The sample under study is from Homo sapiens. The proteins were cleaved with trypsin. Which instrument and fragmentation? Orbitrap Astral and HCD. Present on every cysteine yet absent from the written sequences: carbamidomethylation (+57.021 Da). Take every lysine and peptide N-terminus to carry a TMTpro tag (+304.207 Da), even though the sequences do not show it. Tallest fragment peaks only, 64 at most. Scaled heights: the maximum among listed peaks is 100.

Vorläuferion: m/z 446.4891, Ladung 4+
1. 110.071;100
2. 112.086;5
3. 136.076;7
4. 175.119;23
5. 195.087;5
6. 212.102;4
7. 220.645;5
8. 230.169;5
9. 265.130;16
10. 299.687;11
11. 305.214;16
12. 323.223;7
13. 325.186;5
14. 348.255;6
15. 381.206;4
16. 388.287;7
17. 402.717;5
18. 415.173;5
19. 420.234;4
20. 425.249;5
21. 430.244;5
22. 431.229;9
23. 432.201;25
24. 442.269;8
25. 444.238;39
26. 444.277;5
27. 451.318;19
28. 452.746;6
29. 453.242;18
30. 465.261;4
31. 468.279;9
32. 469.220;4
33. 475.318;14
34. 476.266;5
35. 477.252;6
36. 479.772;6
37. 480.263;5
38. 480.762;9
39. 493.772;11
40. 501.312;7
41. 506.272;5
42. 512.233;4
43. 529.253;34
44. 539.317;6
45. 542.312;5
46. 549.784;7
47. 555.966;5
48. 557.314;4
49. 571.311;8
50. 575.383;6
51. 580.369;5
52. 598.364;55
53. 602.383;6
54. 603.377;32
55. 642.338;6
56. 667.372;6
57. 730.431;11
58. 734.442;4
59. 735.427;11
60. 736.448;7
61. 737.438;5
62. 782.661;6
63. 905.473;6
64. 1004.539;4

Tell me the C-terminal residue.
Arginine (R)

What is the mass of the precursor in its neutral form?
Neutral mass: 1781.927 Da; formula: (m/z − 1.00728) × 4.

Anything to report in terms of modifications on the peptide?
Negative.

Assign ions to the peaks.
175.119 is y1 +R, 432.201 is y3 +PC, 529.253 is y4 +P, 265.130 is y4++, 642.338 is y5 +L, 468.279 is b1 +Y, 539.317 is b2 +A, 667.372 is b4 +AG, 402.717 is b5++ +H, 905.473 is b6 +T, 453.242 is b6++, 1004.539 is b7 +V, 571.311 is b8++ +H, 381.206 is b8+++, 415.173 is y3-NH3, 512.233 is y4-NH3, 431.229 is y7-NH3++, 549.784 is y9-H2O++, 444.238 is b6-H2O++, 493.772 is b7-H2O++, 195.087 is GH internal, 110.071 is imm(H), 112.086 is imm(R-NH3), 136.076 is imm(Y), 305.214 is cleaved tag

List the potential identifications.
YAAGHTVHLPPCR
Posterior probability: 0.99
Close rivals: n/a

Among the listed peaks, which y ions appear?
y1, y3, y4 and y5.

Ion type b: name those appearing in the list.
b1, b2, b4, b5, b6, b7 and b8.